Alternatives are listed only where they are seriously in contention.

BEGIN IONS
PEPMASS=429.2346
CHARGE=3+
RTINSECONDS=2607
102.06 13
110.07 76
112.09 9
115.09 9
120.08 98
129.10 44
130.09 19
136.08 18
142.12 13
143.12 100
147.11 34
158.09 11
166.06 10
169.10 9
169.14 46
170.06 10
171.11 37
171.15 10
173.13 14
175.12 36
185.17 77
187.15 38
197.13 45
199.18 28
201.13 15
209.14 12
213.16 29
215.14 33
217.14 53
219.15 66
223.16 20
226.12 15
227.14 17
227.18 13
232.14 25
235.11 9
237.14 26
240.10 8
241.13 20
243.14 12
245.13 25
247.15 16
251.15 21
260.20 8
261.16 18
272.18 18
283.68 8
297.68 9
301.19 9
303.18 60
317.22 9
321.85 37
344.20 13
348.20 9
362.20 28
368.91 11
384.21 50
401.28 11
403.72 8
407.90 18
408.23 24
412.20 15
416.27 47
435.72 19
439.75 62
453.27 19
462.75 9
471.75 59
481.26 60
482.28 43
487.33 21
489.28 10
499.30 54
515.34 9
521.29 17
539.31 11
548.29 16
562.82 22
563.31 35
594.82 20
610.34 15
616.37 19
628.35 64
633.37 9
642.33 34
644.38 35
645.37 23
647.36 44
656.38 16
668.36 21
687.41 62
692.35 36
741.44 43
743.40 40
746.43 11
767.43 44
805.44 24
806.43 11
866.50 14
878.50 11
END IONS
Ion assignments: y1 175.12, y2 232.14, y3 303.18, y4 416.27, y5 563.31, y6 692.35, y7 805.44, y8^2 471.75, y9^2 521.29, y10^2 594.82, b2 245.13, b3 344.20, b4 481.26, b4^2 241.13, b5^2 297.68, b6^2 362.20, b7^2 435.72, y1-17 158.09, y5-64 499.30, y6-64 628.35, y7-64 741.44, y8-64 878.50, y8-64^2 439.75, y8-18^2 462.75, y9-64^2 489.28, y10-64^2 562.82, b7-64 806.43, a2 217.14, a4 453.27, parent-64^3 407.90, int. FVH 384.21, E immonium 102.06, H immonium 110.07, R-17 immonium 112.09, F immonium 120.08, parent-64^3 isotope 408.23
Peptide: PFVHIEM(+15.99)LAGR
Estimated confidence: confident
Formula: C58H92N16O15S
Calculated mass: 1284.6649 Da
Explained intensity: 44%
Cleavages seen: 10 of 10
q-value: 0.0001
Protein's organism: Carnobacterium maltaromaticum
Precursor neutral mass: 1284.682 Da
Residues the ladder does not order: none
Probable second peptide in the scan: GIAEGLGIK (2+), giving y1 147.11, b2 171.11, y2 260.20, y3 317.22, y5 487.33, y6 616.37, y7 687.41

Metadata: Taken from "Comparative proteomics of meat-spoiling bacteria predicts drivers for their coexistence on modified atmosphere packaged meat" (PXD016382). The protease used was trypsin. The measurements used Q Exactive HF-X as the mass spectrometer and HCD for fragmentation.